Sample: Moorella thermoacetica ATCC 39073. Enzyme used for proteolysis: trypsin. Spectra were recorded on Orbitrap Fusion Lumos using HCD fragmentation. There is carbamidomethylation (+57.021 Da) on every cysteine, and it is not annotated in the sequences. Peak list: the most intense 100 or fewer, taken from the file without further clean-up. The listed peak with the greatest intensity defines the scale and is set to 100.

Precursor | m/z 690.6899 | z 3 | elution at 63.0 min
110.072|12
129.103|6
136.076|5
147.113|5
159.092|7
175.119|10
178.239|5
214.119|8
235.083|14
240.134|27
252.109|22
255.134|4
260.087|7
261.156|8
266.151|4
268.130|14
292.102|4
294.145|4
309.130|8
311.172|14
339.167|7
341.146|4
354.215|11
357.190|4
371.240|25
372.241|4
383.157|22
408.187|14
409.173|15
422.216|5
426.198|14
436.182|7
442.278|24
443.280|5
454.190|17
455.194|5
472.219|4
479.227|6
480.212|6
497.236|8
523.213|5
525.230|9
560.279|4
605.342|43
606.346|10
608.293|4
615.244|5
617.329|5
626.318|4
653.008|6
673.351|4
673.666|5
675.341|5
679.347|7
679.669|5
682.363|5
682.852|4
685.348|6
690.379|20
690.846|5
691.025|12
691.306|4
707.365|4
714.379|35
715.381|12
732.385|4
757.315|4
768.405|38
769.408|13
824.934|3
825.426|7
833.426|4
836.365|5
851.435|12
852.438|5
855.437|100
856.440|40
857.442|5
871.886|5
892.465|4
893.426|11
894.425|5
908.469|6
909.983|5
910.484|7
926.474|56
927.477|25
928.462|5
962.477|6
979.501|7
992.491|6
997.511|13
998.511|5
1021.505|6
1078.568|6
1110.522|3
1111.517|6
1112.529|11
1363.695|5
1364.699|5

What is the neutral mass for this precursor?
2069.048 Da; that is (m/z − 1.00728) times 3.

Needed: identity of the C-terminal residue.
Lysine [K].

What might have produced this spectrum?
1. NHGLWVADVVQHPDQIGGK | secure

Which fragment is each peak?
  110.07 H immonium
  129.10 y1-H2O
  147.11 y1
  159.09 W immonium
  235.08 b2-NH3
  252.11 b2
  261.16 y3
  292.10 b3-NH3
  309.13 b3
  341.15 internal PDQ
  357.19 internal GLW
  422.22 b4
  472.22 internal WVAD
  608.29 b5
  617.33 y6
  673.35 y13-H2O 2+
  682.36 y13 2+
  707.37 b6
  714.38 y7
  715.38 y7 M+1
  824.93 y15 2+
  833.43 y8-H2O
  851.44 y8
  852.44 y8 M+1
  893.43 b8
  894.43 b8 M+1
  909.98 y17 2+
  910.48 y17 2+ M+1
  962.48 b18 2+
  979.50 y9
  992.49 b9
  1078.57 y10
  1363.70 y13
  1364.70 y13 M+1

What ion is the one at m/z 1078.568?
The peak at m/z 1078.568 is y10: the last 10 residues (VQHPDQIGGK), charge 1+.

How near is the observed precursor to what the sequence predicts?
By calculation the m/z is 690.6887, which means an error of +1.7 ppm.

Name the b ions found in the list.
b2, b3, b4, b5, b6, b8, b9 and b18.

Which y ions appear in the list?
y1, y3, y6, y7, y8, y9, y10, y13, y15 and y17.